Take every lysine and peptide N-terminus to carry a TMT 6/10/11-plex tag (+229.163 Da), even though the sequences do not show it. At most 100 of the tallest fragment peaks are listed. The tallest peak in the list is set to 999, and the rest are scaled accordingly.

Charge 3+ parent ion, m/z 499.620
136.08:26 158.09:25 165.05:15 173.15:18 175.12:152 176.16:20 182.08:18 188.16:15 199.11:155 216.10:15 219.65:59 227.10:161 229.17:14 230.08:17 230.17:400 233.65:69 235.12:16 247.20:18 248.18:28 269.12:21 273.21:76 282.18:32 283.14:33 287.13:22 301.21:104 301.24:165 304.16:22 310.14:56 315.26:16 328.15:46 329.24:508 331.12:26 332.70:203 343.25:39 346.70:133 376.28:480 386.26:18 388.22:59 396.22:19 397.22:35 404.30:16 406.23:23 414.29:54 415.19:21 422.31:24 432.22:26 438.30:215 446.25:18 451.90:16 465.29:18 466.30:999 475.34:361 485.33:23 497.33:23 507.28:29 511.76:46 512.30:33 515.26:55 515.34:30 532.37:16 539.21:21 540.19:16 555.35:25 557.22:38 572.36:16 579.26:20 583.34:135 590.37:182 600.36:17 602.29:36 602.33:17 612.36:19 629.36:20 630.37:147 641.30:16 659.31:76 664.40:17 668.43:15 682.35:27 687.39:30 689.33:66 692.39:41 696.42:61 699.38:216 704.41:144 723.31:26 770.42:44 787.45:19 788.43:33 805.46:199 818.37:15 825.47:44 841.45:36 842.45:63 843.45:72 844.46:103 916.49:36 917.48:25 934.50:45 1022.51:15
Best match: VHPETNDVK
Chance of being right: 0.99
Chemical formula: C60[13C]8H111N15[15N]2O20
Theoretical neutral mass: 1495.8400 Da
Share of listed intensity explained: 64%
Cleavages seen: 8 of 8
Order not shown by the fragments: none
Fragment assignments: 376.28 y1, 475.34 y2, 590.37 y3, 704.41 y4, 805.46 y5, 934.50 y6, 329.24 b1, 466.30 b2, 233.65 b2²⁺, 282.18 b3²⁺, 692.39 b4, 346.70 b4²⁺, 397.22 b5²⁺, 1022.51 b7, 511.76 b7²⁺, 572.36 y3-H2O, 687.39 y4-NH3, 787.45 y5-H2O, 788.43 y5-NH3, 916.49 y6-H2O, 917.48 y6-NH3, 507.28 y7-H2O²⁺, 388.22 b5-H2O²⁺, 301.24 a1, 438.30 a2, 664.40 a4, 199.11 internal PE-CO, 216.10 internal TN, 227.10 internal PE, 230.08 internal ND, 235.12 internal HP, 310.14 internal PET-H2O, 328.15 internal PET, 331.12 internal TND, 557.22 internal PETND, 230.17 whole tag

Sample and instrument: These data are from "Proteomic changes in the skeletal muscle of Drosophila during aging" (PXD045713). The sample comes from Drosophila melanogaster. Recorded for this sample: run type: fraction series; strain: w1118; material: thorax (skeletal muscle), male; mixed conditions: age 1 week and 8 weeks; fraction: 8. Protease used: trypsin. These are HCD spectra acquired on Orbitrap Fusion.